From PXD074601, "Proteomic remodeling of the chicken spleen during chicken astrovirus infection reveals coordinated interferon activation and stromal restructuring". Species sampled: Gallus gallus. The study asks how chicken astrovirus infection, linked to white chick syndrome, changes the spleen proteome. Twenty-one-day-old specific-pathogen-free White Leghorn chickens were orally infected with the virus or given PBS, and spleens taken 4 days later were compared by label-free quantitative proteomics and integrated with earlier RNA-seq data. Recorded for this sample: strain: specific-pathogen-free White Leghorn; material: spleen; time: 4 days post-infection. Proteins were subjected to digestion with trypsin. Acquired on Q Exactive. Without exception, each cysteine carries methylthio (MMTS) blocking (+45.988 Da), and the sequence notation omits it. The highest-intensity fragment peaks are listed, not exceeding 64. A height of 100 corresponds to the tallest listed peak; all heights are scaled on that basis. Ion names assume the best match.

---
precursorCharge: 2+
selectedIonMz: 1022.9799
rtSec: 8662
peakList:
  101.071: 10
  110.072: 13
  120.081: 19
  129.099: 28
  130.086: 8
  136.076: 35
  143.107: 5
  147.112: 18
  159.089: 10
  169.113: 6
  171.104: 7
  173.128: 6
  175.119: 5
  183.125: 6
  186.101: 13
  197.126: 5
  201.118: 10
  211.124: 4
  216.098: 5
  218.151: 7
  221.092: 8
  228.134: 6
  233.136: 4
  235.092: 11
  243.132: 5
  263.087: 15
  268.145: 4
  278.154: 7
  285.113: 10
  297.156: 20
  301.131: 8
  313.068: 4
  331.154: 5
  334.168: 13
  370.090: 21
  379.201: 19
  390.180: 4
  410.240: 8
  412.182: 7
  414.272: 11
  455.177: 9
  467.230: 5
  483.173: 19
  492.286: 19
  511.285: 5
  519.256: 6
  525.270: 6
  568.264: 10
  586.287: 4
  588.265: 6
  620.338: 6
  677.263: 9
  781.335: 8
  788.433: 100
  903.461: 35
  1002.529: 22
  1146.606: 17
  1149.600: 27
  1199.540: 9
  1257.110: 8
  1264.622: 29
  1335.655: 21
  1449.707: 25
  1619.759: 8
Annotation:
mz,ion
101.07,immonium Q
120.08,immonium F
130.09,y1-NH3
136.08,immonium Y
147.11,y1
221.09,int. YG
228.13,int. LN
235.09,a2
263.09,b2
278.15,y2
297.16,int. PAQ
313.07,int. CY
370.09,int. CYG
379.20,y3
410.24,int. PAQI
412.18,int. DPAQ
455.18,a4
483.17,b4
492.29,y4
511.29,int. PAQIT
620.34,y5
781.34,b7
788.43,y7
903.46,y8
1002.53,y9
1149.60,y10
1264.62,y11
1335.66,y12
1449.71,y13
ID: LCYGLNADFVDPAQITMK [99%]
PTMs: only the fixed ones
Chemical formula: C90H141N21O27S3
Error: -0.8 ppm
Share of listed intensity explained: 66%
Bond coverage: 14 of 17
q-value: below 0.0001